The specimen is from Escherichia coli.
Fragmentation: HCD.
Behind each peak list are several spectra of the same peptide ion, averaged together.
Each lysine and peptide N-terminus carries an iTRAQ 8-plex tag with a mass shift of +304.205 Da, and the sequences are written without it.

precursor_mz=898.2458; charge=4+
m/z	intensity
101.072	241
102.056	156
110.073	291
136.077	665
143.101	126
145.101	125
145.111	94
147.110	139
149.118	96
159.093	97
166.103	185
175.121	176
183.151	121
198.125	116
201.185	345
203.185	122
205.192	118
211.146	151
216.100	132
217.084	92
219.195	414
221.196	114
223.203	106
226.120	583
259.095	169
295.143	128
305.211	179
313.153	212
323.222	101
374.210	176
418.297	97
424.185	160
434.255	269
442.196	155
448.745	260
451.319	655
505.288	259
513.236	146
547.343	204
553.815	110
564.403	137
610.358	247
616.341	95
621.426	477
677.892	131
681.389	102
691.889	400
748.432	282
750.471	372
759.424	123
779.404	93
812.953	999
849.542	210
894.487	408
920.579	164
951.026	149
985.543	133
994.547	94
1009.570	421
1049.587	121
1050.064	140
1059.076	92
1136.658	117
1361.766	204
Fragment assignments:
451.319 y(1)
564.403 y(2)
621.426 y(3)
750.471 y(4)
849.542 y(5)
920.579 y(6)
1136.658 y(8)
1361.766 y(10)
681.389 y(10)++
434.255 b(1)
547.343 b(2)
759.424 b(4)
448.745 b(5)++
1009.570 b(6)
505.288 b(6)++
553.815 b(7)++
610.358 b(8)++
691.889 b(9)++
748.432 b(10)++
812.953 b(11)++
894.487 b(12)++
951.026 b(13)++
994.547 b(14)++
985.543 b(14)-H2O++
1050.064 b(15)-NH3++
183.151 internal LP-CO
198.125 internal PQ-CO
211.146 internal LP
216.100 internal SQ
217.084 internal SE
226.120 internal PQ
295.143 internal PQS-H2O
313.153 internal PQS
374.210 internal PLY
442.196 internal PQSE
513.236 internal PQSEA
616.341 internal PLYLE
779.404 internal PLYLEY
101.072 imm Q
102.056 imm E
110.073 imm H
136.077 imm Y
305.211 tag ion
Call: ELPDHLPLYLEYLSQLPQSEAVEGLK
Chance of being right: 99%
Modifications: only the fixed ones
Molecular formula: C151[13C]14H261N37[15N]2O49
Matched intensity: 77%